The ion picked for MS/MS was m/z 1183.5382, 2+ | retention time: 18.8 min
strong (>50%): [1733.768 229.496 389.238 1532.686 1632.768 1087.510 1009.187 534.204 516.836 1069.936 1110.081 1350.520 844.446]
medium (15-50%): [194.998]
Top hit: TSTEDVTTSNENNENNQVLEK (very likely)
PTMs: none | Elemental formula: C93H152N28O44 | Calculated mass: 2365.0517 Da | Error: +4.3 ppm | Matched intensity: 39% | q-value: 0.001
Labelled peaks:
* 389.238 = y3
* 534.204 = b5
* 844.446 = y7
* 1632.768 = y14
* 1733.768 = y15

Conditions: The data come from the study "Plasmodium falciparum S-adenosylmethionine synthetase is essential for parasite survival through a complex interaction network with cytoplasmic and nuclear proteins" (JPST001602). Experimental condition: organism: Plasmodium falciparum; strain: NF54; extract: streptavidin pull-down of biotinylated proteins; method: nanoLC-MS/MS Orbitrap Exploris 480 DDA positive mode. The peptides result from digestion with trypsin. Method used for fragmentation: HCD.